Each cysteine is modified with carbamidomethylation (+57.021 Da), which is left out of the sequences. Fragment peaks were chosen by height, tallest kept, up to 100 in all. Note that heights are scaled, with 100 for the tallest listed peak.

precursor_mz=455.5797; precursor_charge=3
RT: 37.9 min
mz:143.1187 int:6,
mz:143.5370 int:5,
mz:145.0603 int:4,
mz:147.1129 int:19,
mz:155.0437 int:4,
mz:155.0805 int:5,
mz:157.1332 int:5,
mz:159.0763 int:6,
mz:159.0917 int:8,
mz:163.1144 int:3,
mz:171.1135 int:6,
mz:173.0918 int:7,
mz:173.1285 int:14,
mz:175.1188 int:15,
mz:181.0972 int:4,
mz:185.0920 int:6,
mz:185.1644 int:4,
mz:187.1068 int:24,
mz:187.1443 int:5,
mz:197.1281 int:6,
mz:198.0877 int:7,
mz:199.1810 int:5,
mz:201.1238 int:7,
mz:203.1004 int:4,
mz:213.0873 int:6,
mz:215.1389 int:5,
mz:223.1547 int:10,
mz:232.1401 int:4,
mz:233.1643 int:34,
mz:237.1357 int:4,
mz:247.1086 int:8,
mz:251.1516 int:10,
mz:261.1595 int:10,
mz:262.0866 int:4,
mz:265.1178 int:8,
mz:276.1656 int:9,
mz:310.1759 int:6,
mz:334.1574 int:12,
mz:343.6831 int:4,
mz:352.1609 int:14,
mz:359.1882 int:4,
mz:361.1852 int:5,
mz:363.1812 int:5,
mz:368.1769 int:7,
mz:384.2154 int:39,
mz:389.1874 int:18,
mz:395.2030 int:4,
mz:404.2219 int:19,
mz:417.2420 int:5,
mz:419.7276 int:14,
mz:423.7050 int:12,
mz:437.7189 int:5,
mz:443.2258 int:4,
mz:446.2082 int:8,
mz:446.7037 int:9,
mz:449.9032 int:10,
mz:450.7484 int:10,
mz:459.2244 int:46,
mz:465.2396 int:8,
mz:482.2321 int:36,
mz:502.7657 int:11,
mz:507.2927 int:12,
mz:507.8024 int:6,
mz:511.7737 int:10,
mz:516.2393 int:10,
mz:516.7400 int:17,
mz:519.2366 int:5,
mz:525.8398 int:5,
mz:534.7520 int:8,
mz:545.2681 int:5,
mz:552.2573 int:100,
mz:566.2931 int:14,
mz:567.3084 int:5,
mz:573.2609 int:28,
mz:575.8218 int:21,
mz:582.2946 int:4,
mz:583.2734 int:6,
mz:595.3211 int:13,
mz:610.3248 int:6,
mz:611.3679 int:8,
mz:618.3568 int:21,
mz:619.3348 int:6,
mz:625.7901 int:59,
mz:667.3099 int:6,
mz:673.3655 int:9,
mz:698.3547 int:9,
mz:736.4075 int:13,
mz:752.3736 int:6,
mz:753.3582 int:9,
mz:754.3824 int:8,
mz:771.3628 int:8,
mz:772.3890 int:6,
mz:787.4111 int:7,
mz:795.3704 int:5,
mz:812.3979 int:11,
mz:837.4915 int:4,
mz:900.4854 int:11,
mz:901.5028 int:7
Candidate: DVHLLNSARPDK
How sure: secure
Explained intensity: 19%
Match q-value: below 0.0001
Residues the ladder does not order: S7-R9, P10-D11
Labelled peaks: 384.2154 [y10³⁺], 187.1068 [a2], 575.8218 [y10²⁺], 147.1129 [y1], 352.1609 [b3], 334.1574 [b3-H2O], 507.2927 [y9²⁺], 900.4854 [y8], 450.7484 [y8²⁺], 449.9032 [parent-NH3³⁺], 673.3655 [y6], 465.2396 [b4], 787.4111 [y7], 567.3084 [y10-NH3²⁺], 417.2420 [y11³⁺], 359.1882 [y3]

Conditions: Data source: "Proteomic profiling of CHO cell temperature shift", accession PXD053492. The analysed material came from Cricetulus griseus. Conditions of this sample: strain: CHO-K1 (monoclonal antibody producing); material: cells; medium: SFM-II; treatment: 37 °C (no shift). Digestion: trypsin. Fragmentation by HCD; spectra measured on Orbitrap Eclipse.